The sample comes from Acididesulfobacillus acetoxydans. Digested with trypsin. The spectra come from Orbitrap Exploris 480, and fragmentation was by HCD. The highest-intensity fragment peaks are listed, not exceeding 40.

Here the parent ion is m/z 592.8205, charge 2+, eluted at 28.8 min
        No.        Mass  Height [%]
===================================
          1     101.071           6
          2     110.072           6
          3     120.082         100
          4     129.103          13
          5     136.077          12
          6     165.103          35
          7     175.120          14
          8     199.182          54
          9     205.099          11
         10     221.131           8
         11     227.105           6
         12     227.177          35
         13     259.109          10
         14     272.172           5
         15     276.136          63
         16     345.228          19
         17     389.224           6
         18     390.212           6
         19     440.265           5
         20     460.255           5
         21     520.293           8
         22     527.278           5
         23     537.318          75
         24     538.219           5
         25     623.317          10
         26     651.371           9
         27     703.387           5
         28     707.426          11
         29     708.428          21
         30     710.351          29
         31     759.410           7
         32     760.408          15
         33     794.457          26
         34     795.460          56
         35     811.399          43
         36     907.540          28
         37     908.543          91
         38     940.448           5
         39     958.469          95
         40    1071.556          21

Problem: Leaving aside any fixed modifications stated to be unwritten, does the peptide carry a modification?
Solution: The answer is no.

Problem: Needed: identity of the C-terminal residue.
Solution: Residue: arginine (R).

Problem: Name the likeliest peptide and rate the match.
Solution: ILFTSYDIGR (prob. 0.99)

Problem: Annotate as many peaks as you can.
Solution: 120.082 -> F immonium, 958.469 -> y8, 199.182 -> a2, 811.399 -> y7, 227.177 -> b2, 710.351 -> y6, 1071.556 -> y9, 345.228 -> y3, 175.120 -> y1, 136.077 -> Y immonium, 623.317 -> y5, 460.255 -> y4, 527.278 -> y9-H2O 2+
Likely co-fragmented peptide: FQLSGIPPAPR [z=2] - 272.172 -> y2, 276.136 -> b2, 389.224 -> b3, 440.265 -> y4, 537.318 -> y5, 707.426 -> y7, 794.457 -> y8, 907.540 -> y9